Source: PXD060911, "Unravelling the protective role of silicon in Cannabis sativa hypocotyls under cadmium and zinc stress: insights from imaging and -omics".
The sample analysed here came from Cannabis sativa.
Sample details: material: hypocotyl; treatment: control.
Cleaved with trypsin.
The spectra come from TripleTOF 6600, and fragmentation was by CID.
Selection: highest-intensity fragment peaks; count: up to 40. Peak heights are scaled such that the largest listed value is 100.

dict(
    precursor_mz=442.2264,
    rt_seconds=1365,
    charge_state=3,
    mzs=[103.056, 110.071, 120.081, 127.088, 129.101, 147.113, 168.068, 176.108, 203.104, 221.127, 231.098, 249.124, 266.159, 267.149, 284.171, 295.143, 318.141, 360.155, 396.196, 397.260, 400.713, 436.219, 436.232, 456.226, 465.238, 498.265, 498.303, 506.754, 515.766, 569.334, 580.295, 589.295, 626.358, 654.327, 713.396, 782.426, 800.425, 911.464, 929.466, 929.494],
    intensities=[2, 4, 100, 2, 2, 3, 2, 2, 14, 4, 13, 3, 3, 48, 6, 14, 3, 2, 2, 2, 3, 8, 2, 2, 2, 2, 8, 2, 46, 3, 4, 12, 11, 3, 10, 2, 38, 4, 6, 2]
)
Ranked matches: {"FFTESSGATLHK": "99%"}
Mods: none
Elemental formula: C60H89N15O19
Mass error: +8.6 ppm
Share of listed intensity explained: 94%
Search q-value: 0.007
Annotation:
y1	147.113
y2	284.171
y3	397.260
y4	498.303
y5	569.334
y6	626.358
y7	713.396
y8	800.425
y8^2	400.713
y9	929.466
y9^2	465.238
y10^2	515.766
y11^2	589.295
b2	295.143
b3	396.196
y1-H2O	129.101
y2-H2O	266.159
y8-H2O	782.426
y9-H2O	911.464
y9-H2O^2	456.226
y10-H2O^2	506.754
y11-H2O^2	580.295
a2	267.149
precursor-H2O^3	436.219
internal TE-CO	203.104
internal FT-CO	221.127
internal TE	231.098
internal FT	249.124
imm(H)	110.071
imm(F)	120.081